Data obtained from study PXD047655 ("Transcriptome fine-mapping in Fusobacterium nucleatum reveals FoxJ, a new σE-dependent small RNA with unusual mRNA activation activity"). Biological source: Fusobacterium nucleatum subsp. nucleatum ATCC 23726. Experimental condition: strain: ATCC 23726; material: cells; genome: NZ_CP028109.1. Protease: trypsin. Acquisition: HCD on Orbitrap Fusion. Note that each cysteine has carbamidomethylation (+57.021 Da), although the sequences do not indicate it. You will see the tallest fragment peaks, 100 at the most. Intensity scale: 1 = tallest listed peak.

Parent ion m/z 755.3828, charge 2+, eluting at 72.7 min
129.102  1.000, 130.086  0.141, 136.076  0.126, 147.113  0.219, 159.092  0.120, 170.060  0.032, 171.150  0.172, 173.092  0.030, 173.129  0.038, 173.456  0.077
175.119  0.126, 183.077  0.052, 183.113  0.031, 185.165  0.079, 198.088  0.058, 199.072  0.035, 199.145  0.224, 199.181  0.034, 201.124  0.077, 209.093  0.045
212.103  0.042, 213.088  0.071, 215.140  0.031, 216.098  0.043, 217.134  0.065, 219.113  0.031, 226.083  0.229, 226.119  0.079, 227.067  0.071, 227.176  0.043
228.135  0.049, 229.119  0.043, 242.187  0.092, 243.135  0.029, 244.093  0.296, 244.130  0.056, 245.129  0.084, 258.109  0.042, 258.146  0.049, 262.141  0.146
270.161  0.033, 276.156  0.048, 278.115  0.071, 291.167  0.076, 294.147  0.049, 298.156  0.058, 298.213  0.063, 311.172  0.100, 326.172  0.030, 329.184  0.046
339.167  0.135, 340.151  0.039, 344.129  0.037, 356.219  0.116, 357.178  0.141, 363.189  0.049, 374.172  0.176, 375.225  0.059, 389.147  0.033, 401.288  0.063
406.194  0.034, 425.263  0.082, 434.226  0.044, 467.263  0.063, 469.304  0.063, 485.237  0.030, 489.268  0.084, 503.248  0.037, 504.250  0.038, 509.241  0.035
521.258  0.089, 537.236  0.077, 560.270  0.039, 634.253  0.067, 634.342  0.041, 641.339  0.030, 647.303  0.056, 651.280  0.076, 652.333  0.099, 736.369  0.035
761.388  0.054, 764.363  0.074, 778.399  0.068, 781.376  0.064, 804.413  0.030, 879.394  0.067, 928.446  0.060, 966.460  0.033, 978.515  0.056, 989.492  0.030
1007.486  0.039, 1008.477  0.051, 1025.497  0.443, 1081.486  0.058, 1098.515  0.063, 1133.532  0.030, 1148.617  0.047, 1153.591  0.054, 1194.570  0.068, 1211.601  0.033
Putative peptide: QDLKPFEYNLDK (99%)
Chemical formula: C69H104N16O22 | Theoretical neutral mass: 1508.7511 Da | Matched intensity: 50% | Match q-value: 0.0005 | Protein match: Nickel ABC transporter, periplasmic nickel-binding protein (nikA, D5RAX1) | Residues: 336-347 | Precursor neutral mass: 1508.751 Da
Labelled peaks: y1-H2O 129.102; y8 1025.497; b2 244.093; b2-H2O 226.083; y1 147.113; PFE internal 374.172; y2 262.141; y1-NH3 130.086; b3 357.178; b3-H2O 339.167; Y immonium 136.076; y5 652.333; y4 489.268; PFEY internal 537.236; PFEYN internal 651.280; PFEYNL internal 764.363; b2-NH3 227.067; y6 781.376; b4-H2O 467.263; y7 928.446; y3 375.225; y2-H2O 244.130; y9 1153.591; y8-NH3 1008.477; a3 329.184; a2 216.098; y8-H2O 1007.486; b3-NH3 340.151; y8-H2O++ 504.250